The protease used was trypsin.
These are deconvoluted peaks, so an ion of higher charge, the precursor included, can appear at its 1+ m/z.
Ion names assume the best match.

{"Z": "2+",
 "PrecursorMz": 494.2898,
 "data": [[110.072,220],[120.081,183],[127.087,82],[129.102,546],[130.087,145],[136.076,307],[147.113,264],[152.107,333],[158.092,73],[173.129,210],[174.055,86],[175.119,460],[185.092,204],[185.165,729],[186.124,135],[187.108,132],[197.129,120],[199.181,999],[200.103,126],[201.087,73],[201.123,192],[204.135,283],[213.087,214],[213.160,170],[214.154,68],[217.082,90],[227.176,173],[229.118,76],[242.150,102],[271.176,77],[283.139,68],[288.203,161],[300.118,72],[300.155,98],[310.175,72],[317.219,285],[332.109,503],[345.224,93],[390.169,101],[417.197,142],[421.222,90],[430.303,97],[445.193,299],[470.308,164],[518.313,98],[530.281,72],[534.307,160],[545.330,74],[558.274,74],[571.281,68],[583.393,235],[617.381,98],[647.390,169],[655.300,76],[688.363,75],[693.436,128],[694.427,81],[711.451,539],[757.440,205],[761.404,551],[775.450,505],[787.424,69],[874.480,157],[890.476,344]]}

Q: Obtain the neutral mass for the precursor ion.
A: 986.565 Da; that is (m/z − 1.00728) times 2.

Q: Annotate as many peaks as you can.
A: 129.10 = y1-18, 130.09 = y1-17, 147.11 = y1, 186.12 = y2-18, 187.11 = y2-17, 199.18 = a2, 204.14 = y2, 227.18 = b2, 317.22 = y3, 332.11 = SED internal, 430.30 = y4, 445.19 = ISED internal, 530.28 = a5, 545.33 = y5, 558.27 = b5, 761.40 = y7, 874.48 = y8

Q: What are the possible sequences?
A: IISEDLLGK
Match confidence: confident, 99%

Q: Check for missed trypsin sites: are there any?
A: There are none.

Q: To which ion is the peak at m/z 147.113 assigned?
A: The annotation at m/z 147.113 is y1, which stands for the last residue (K), charge 1+.

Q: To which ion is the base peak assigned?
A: The ion a2 accounts for m/z 199.181: the first 2 residues (II), charge 1+, minus CO.

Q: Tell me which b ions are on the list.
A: b2 and b5.